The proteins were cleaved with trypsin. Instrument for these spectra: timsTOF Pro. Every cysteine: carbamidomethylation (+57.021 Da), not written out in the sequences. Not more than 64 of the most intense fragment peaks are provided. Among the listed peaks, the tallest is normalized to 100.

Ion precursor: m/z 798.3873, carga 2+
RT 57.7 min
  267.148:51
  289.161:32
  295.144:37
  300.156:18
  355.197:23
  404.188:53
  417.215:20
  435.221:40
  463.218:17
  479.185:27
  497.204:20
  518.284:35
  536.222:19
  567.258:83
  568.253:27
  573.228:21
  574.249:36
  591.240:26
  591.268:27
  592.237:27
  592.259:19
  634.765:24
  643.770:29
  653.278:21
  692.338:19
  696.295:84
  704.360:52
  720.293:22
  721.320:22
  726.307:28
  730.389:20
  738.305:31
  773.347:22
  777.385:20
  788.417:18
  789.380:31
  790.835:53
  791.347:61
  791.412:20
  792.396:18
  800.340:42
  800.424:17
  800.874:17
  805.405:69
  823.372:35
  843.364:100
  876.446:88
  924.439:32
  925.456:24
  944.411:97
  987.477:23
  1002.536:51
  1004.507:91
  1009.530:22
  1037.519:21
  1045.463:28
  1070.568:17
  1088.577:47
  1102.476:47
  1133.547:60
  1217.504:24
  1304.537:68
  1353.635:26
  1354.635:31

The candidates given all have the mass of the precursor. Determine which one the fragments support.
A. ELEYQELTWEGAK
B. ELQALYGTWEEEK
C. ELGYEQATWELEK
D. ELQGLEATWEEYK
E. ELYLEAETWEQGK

C

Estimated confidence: high
Peak annotations:
300.156  b3
435.221  a4
463.218  b4
518.284  y4
574.249  b5-H2O
592.259  b5
704.360  y5
773.347  b7-H2O
789.380  precursor-H2O 2+
791.347  b7
805.405  y6
876.446  y7
987.477  y8-NH3
1004.507  y8
1133.547  y9
1353.635  y11
1354.635  y11 isotope